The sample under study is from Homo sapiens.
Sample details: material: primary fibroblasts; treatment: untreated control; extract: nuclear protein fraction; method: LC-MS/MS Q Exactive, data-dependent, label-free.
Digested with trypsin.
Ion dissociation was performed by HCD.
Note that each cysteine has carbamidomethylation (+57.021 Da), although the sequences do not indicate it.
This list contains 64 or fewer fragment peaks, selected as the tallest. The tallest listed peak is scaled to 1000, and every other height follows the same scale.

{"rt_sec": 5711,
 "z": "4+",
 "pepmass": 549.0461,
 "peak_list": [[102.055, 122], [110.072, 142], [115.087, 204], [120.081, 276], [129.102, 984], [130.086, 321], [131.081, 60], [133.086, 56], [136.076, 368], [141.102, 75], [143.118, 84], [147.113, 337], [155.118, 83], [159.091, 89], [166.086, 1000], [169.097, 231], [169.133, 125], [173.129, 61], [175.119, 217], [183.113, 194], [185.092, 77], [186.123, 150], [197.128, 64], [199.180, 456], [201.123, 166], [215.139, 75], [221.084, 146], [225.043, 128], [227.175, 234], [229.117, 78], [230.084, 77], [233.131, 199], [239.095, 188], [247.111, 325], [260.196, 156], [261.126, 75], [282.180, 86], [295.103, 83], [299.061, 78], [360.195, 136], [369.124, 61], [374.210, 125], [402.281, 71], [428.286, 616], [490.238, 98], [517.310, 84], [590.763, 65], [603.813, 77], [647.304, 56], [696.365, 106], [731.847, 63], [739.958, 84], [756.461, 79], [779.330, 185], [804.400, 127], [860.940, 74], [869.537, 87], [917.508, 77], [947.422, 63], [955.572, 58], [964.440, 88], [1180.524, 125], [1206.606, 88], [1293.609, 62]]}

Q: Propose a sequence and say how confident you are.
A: VM[+15.9949]ILITDGKSSDAFRDPAIK - 99%

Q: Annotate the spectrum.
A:
imm F: 120.081
y1-H2O: 129.102
y1-NH3: 130.086
y1: 147.113
b2-CH4SO: 183.113
b2: 247.111
y2: 260.196
internal PAI: 282.180
b3: 360.195
internal M[+15.9949]IL: 374.210
y4: 428.286
internal DAFR: 490.238
y11(2+): 603.813
y13(2+): 696.365
y15(2+): 804.400
y16(2+): 860.940
y8: 917.508
y11: 1206.606

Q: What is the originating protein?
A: Collagen alpha-1(XII) chain (COL12A1, Q99715), residues 544 to 563.